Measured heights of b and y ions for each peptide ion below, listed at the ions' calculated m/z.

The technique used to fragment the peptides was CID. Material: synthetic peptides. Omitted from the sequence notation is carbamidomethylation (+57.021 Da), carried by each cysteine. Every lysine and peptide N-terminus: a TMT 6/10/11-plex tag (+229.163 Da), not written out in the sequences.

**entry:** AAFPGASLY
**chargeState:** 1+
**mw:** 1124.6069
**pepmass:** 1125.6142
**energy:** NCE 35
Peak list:
m/z 372.244 height 280 ion b2
m/z 519.313 height 1000 ion b3
m/z 607.309 height 490 ion y6
m/z 616.366 height 40 ion b4
m/z 673.387 height 170 ion b5
m/z 744.424 height 440 ion b6
m/z 754.377 height 190 ion y7
m/z 825.414 height 20 ion y8
m/z 831.456 height 570 ion b7
m/z 944.540 height 750 ion b8

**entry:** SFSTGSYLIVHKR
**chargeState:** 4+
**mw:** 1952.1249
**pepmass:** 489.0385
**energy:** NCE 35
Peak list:
m/z 175.119 height 37 ion y1
m/z 256.840 height 19 ion y4³⁺
m/z 266.692 height 19 ion y2²⁺
m/z 294.534 height 37 ion y5³⁺
m/z 332.229 height 74 ion y6³⁺
m/z 335.222 height 111 ion y3²⁺
m/z 384.756 height 296 ion y4²⁺
m/z 386.583 height 185 ion y7³⁺
m/z 415.594 height 167 ion y8³⁺
m/z 434.601 height 333 ion y9³⁺
m/z 441.298 height 870 ion y5²⁺
m/z 464.271 height 241 ion b2
m/z 468.284 height 278 ion y10³⁺
m/z 497.840 height 1000 ion y6²⁺
m/z 532.377 height 19 ion y2
m/z 546.317 height 56 ion y12³⁺
m/z 551.303 height 167 ion b3
m/z 579.371 height 574 ion y7²⁺
m/z 622.887 height 426 ion y8²⁺
m/z 651.398 height 537 ion y9²⁺
m/z 652.350 height 278 ion b4
m/z 701.922 height 74 ion y10²⁺
m/z 709.372 height 130 ion b5
m/z 711.385 height 19 ion b11²⁺
m/z 768.504 height 19 ion y4
m/z 796.404 height 111 ion b6
m/z 959.467 height 74 ion b7

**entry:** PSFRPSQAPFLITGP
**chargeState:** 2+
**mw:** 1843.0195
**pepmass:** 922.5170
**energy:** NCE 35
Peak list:
m/z 414.255 height 20 ion b2
m/z 500.308 height 20 ion y5
m/z 550.806 height 30 ion b8²⁺
m/z 561.323 height 30 ion b3
m/z 599.333 height 30 ion b9²⁺
m/z 642.359 height 70 ion y12²⁺
m/z 672.867 height 330 ion b10²⁺
m/z 715.893 height 140 ion y13²⁺
m/z 717.424 height 70 ion b4
m/z 729.409 height 720 ion b11²⁺
m/z 744.429 height 60 ion y7
m/z 759.409 height 40 ion y14²⁺
m/z 785.951 height 1000 ion b12²⁺
m/z 814.477 height 130 ion b5
m/z 815.466 height 60 ion y8
m/z 836.475 height 710 ion b13²⁺
m/z 864.985 height 320 ion b14²⁺
m/z 901.509 height 130 ion b6
m/z 1029.568 height 40 ion b7
m/z 1030.557 height 20 ion y10
m/z 1100.605 height 110 ion b8
m/z 1127.609 height 40 ion y11
m/z 1283.711 height 20 ion y12
m/z 1344.726 height 50 ion b10
m/z 1430.779 height 20 ion y13
m/z 1457.810 height 80 ion b11
m/z 1570.894 height 70 ion b12
m/z 1671.942 height 10 ion b13

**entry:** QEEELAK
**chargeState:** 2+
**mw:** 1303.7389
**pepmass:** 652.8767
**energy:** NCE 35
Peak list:
m/z 345.223 height 50 ion y4²⁺
m/z 358.229 height 540 ion b1
m/z 376.276 height 740 ion y1
m/z 447.313 height 600 ion y2
m/z 474.266 height 50 ion y6²⁺
m/z 487.271 height 720 ion b2
m/z 560.397 height 830 ion y3
m/z 616.314 height 800 ion b3
m/z 689.440 height 650 ion y4
m/z 745.357 height 1000 ion b4
m/z 818.482 height 850 ion y5
m/z 858.441 height 920 ion b5
m/z 929.478 height 850 ion b6
m/z 947.525 height 1000 ion y6

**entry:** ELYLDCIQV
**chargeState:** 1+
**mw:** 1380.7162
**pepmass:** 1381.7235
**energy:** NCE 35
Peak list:
m/z 472.297 height 110 ion b2
m/z 635.360 height 240 ion b3
m/z 747.371 height 20 ion y6
m/z 748.444 height 260 ion b4
m/z 863.471 height 1000 ion b5
m/z 910.434 height 10 ion y7
m/z 1023.502 height 620 ion b6
m/z 1136.586 height 780 ion b7
m/z 1264.645 height 790 ion b8

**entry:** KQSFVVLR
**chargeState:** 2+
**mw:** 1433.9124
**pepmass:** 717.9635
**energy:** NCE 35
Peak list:
m/z 288.203 height 20 ion y2
m/z 317.208 height 10 ion y5²⁺
m/z 387.271 height 30 ion y3
m/z 475.297 height 290 ion b4²⁺
m/z 486.340 height 30 ion y4
m/z 524.831 height 540 ion b5²⁺
m/z 574.366 height 1000 ion b6²⁺
m/z 587.428 height 150 ion b1
m/z 630.908 height 510 ion b7²⁺
m/z 633.408 height 40 ion y5
m/z 802.519 height 30 ion b3
m/z 848.499 height 170 ion y7
m/z 949.587 height 100 ion b4
m/z 1048.656 height 150 ion b5
m/z 1147.724 height 220 ion b6
m/z 1260.808 height 290 ion b7

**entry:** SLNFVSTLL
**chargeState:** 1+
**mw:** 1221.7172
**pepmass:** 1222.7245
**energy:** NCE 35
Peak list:
m/z 430.286 height 70 ion b2
m/z 544.329 height 270 ion b3
m/z 691.398 height 630 ion b4
m/z 790.466 height 1000 ion b5
m/z 877.498 height 490 ion b6
m/z 978.546 height 660 ion b7
m/z 1091.630 height 850 ion b8

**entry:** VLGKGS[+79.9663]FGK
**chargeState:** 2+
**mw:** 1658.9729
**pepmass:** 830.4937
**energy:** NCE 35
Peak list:
m/z 329.239 height 270 ion b1
m/z 376.276 height 310 ion y1
m/z 402.696 height 130 ion y5²⁺
m/z 428.805 height 180 ion b4²⁺
m/z 433.297 height 230 ion y2
m/z 442.323 height 290 ion b2
m/z 499.344 height 90 ion b3
m/z 540.815 height 20 ion b6²⁺
m/z 580.366 height 1000 ion y3
m/z 581.325 height 220 ion y6²⁺
m/z 609.836 height 110 ion y7²⁺
m/z 614.349 height 30 ion b7²⁺
m/z 642.859 height 430 ion b8²⁺
m/z 666.378 height 320 ion y8²⁺
m/z 747.364 height 120 ion y4
m/z 804.385 height 130 ion y5
m/z 856.602 height 360 ion b4
m/z 913.624 height 210 ion b5
m/z 1080.622 height 20 ion b6
m/z 1161.643 height 50 ion y6
m/z 1218.665 height 160 ion y7
m/z 1284.712 height 80 ion b8
m/z 1331.749 height 140 ion y8

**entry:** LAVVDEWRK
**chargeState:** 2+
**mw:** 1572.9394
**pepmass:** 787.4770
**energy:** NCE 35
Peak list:
m/z 343.254 height 270 ion b1
m/z 376.276 height 420 ion y1
m/z 414.291 height 300 ion b2
m/z 424.253 height 100 ion y4²⁺
m/z 513.360 height 290 ion b3
m/z 531.301 height 100 ion y6²⁺
m/z 532.377 height 60 ion y2
m/z 580.835 height 20 ion y7²⁺
m/z 599.843 height 70 ion b8²⁺
m/z 612.428 height 160 ion b4
m/z 616.353 height 80 ion y8²⁺
m/z 718.456 height 770 ion y3
m/z 727.455 height 1000 ion b5
m/z 847.499 height 770 ion y4
m/z 856.498 height 440 ion b6
m/z 962.526 height 150 ion y5
m/z 1042.577 height 70 ion b7
m/z 1061.594 height 210 ion y6
m/z 1160.662 height 130 ion y7
m/z 1198.678 height 190 ion b8
m/z 1231.700 height 270 ion y8

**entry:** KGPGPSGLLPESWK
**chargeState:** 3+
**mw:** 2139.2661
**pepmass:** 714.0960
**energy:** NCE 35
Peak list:
m/z 376.276 height 60 ion y1
m/z 399.766 height 20 ion b4²⁺
m/z 438.245 height 80 ion y5²⁺
m/z 491.808 height 40 ion b6²⁺
m/z 494.787 height 30 ion y6²⁺
m/z 520.319 height 150 ion b7²⁺
m/z 562.355 height 200 ion y2
m/z 576.861 height 780 ion b8²⁺
m/z 587.428 height 30 ion b1
m/z 633.403 height 1000 ion b9²⁺
m/z 644.450 height 40 ion b2
m/z 649.387 height 140 ion y3
m/z 671.882 height 10 ion y10²⁺
m/z 681.929 height 20 ion b10²⁺
m/z 746.450 height 100 ion b11²⁺
m/z 777.430 height 20 ion y13²⁺
m/z 778.430 height 50 ion y4
m/z 789.966 height 40 ion b12²⁺
m/z 875.482 height 760 ion y5
m/z 982.609 height 10 ion b6
m/z 988.567 height 70 ion y6
m/z 1152.714 height 30 ion b8
m/z 1158.672 height 10 ion y8
m/z 1265.798 height 90 ion b9

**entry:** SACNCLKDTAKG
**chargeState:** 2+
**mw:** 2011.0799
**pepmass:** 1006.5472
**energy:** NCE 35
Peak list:
m/z 317.202 height 20 ion b1
m/z 388.239 height 50 ion b2
m/z 433.297 height 90 ion y2
m/z 504.334 height 80 ion y3
m/z 548.270 height 40 ion b3
m/z 595.879 height 10 ion y7²⁺
m/z 605.382 height 760 ion y4
m/z 646.846 height 20 ion b7²⁺
m/z 662.313 height 90 ion b4
m/z 675.894 height 50 ion y8²⁺
m/z 704.360 height 420 ion b8²⁺
m/z 720.409 height 160 ion y5
m/z 732.916 height 70 ion y9²⁺
m/z 754.884 height 100 ion b9²⁺
m/z 790.402 height 80 ion b10²⁺
m/z 812.931 height 100 ion y10²⁺
m/z 822.344 height 60 ion b5
m/z 848.450 height 190 ion y11²⁺
m/z 935.428 height 100 ion b6
m/z 969.031 height 990 ion b11²⁺
m/z 1077.667 height 120 ion y6
m/z 1190.751 height 60 ion y7
m/z 1292.686 height 160 ion b7
m/z 1350.781 height 80 ion y8
m/z 1407.713 height 1000 ion b8
m/z 1464.824 height 70 ion y9
m/z 1508.760 height 80 ion b9
m/z 1579.797 height 100 ion b10
m/z 1624.855 height 50 ion y10
m/z 1695.892 height 50 ion y11

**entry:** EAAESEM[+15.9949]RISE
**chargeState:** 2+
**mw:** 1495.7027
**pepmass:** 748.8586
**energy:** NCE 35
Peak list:
m/z 630.330 height 20 ion b4
m/z 631.816 height 10 ion b9²⁺
m/z 651.313 height 20 ion y5
m/z 675.332 height 10 ion b10²⁺
m/z 717.362 height 1000 ion b5
m/z 846.404 height 40 ion b6
m/z 867.388 height 10 ion y7

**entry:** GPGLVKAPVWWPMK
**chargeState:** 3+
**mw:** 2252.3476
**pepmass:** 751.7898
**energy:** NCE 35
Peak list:
m/z 287.192 height 40 ion b1
m/z 302.688 height 10 ion y3²⁺
m/z 376.276 height 210 ion y1
m/z 441.266 height 20 ion b3
m/z 488.767 height 20 ion y5²⁺
m/z 505.842 height 250 ion b6²⁺
m/z 507.316 height 60 ion y2
m/z 541.360 height 330 ion b7²⁺
m/z 554.350 height 50 ion b4
m/z 586.828 height 40 ion y7²⁺
m/z 589.887 height 70 ion b8²⁺
m/z 604.369 height 910 ion y3
m/z 622.347 height 30 ion y8²⁺
m/z 639.421 height 500 ion b9²⁺
m/z 653.418 height 80 ion b5
m/z 732.461 height 1000 ion b10²⁺
m/z 790.448 height 330 ion y4
m/z 800.976 height 60 ion y9²⁺
m/z 825.500 height 620 ion b11²⁺
m/z 850.510 height 40 ion y10²⁺
m/z 874.027 height 20 ion b12²⁺
m/z 907.052 height 50 ion y11²⁺
m/z 935.562 height 20 ion y12²⁺
m/z 939.547 height 70 ion b13²⁺
m/z 976.528 height 260 ion y5
m/z 984.089 height 160 ion y13²⁺
m/z 1010.676 height 30 ion b6
m/z 1075.596 height 20 ion y6
m/z 1081.713 height 50 ion b7
m/z 1172.649 height 160 ion y7
m/z 1243.686 height 40 ion y8
m/z 1277.835 height 20 ion b9
m/z 1463.914 height 20 ion b10
m/z 1649.993 height 20 ion b11